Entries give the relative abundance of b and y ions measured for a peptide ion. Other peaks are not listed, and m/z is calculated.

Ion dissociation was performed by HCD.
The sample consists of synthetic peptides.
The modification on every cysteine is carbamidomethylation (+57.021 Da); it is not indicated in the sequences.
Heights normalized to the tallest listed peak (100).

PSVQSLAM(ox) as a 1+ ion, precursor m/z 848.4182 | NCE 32
[166.0532]=49 "y1"
[185.0921]=37 "b2"
[237.0903]=51 "y2"
[284.1605]=60 "b3"
[350.1744]=9 "y3"
[412.2191]=100 "b4"
[437.2065]=30 "y4"
[499.2511]=53 "b5"
[565.2650]=9 "y5"
[612.3351]=35 "b6"
[683.3723]=27 "b7"

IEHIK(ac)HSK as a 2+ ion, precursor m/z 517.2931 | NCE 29
[147.1128]=12 "y1"
[234.1448]=16 "y2"
[243.1339]=9 "b2"
[371.2037]=10 "y3"
[380.1928]=22 "b3"
[396.2298]=100 "y6²⁺"
[400.7243]=5 "b6²⁺"
[444.2403]=2 "b7²⁺"
[460.7511]=24 "y7²⁺"
[493.2769]=2 "b4"
[541.3093]=22 "y4"
[654.3933]=22 "y5"
[663.3824]=8 "b5"
[791.4523]=26 "y6"
[800.4413]=6 "b6"
[887.4734]=6 "b7"
[920.4948]=5 "y7"

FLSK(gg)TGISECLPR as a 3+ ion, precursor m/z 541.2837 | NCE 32
[175.1190]=11 "y1"
[261.1598]=28 "b2"
[272.1717]=48 "y2"
[273.1469]=5 "y4²⁺"
[348.1918]=4 "b3"
[381.1842]=2 "y6²⁺"
[385.2558]=22 "y3"
[545.2864]=74 "y4"
[590.3297]=2 "b4"
[637.8297]=5 "y10²⁺"
[674.3290]=35 "y5"
[681.3457]=8 "y11²⁺"
[691.3774]=2 "b5"
[737.8878]=1 "y12²⁺"
[748.3988]=8 "b6"
[761.3610]=100 "y6"
[861.4828]=4 "b7"
[874.4451]=8 "y7"
[931.4666]=32 "y8"
[1032.5143]=43 "y9"

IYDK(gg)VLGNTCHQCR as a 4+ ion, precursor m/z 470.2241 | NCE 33
[175.1190]=9 "y1"
[277.1547]=13 "b2"
[300.6372]=9 "y4²⁺"
[317.6634]=3 "b4²⁺"
[335.1496]=17 "y2"
[380.6525]=8 "y5²⁺"
[392.1816]=6 "b3"
[431.1764]=18 "y6²⁺"
[463.2082]=32 "y3"
[488.1978]=19 "y7²⁺"
[496.2383]=3 "y11³⁺"
[516.7086]=100 "y8²⁺"
[573.2505]=86 "y9²⁺"
[588.9350]=4 "y13³⁺"
[600.2671]=42 "y4"
[622.7848]=35 "y10²⁺"
[634.3195]=8 "b4"
[733.3879]=13 "b5"
[743.8537]=4 "y11²⁺"
[760.2977]=27 "y5"
[801.3672]=2 "y12²⁺"
[861.3454]=18 "y6"
[975.3884]=5 "y7"
[1032.4098]=22 "y8"
[1145.4939]=7 "y9"

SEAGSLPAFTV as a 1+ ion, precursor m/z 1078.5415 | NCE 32
[217.0819]=7 "b2"
[219.1339]=6 "y2"
[288.1190]=6 "b3"
[345.1405]=6 "b4"
[366.2024]=15 "y3"
[432.1725]=7 "b5"
[437.2395]=1 "y4"
[534.2922]=100 "y5"
[545.2566]=6 "b6"
[642.3093]=2 "b7"
[647.3763]=7 "y6"
[713.3464]=2 "b8"
[860.4149]=2 "b9"

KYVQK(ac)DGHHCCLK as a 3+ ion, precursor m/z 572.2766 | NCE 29
[147.1128]=17 "y1"
[260.1969]=5 "y2"
[292.1656]=8 "b2"
[359.1622]=17 "y5²⁺"
[391.2340]=3 "b3"
[420.2275]=3 "y3"
[427.6916]=3 "y6²⁺"
[456.2024]=48 "y7²⁺"
[499.7563]=3 "b8²⁺"
[513.7158]=2 "y8²⁺"
[580.2582]=23 "y4"
[598.7686]=18 "y9²⁺"
[648.3011]=8 "b10²⁺"
[662.7979]=21 "y10²⁺"
[712.3321]=98 "y11²⁺"
[717.3171]=32 "y5"
[728.3165]=13 "b11²⁺"
[784.8585]=19 "b12²⁺"
[793.8638]=100 "y12²⁺"
[804.4250]=22 "b6"
[911.3975]=10 "y7"
[998.5054]=10 "b8"
[1026.4244]=9 "y8"
[1196.5299]=4 "y9"

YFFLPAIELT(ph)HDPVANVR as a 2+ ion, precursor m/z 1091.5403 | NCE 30
[175.1190]=8 "y1"
[274.1874]=3 "y2"
[311.1390]=44 "b2"
[388.2303]=6 "y3"
[458.2074]=73 "b3"
[459.2674]=5 "y4"
[571.2915]=16 "b4"
[655.3886]=68 "y6"
[722.3532]=2 "y12²⁺"
[739.3813]=7 "b6"
[770.4155]=10 "y7"
[806.3981]=100 "y14²⁺"
[852.4655]=9 "b7"
[862.9402]=23 "y15²⁺"
[907.4744]=16 "y8"
[936.4744]=18 "y16²⁺"
[981.5081]=7 "b8"
[1088.4884]=7 "y9"
[1201.5725]=4 "y10"
[1330.6151]=7 "y11"
[1443.6992]=4 "y12"
[1527.6920]=9 "b12"
[1611.7891]=26 "y14"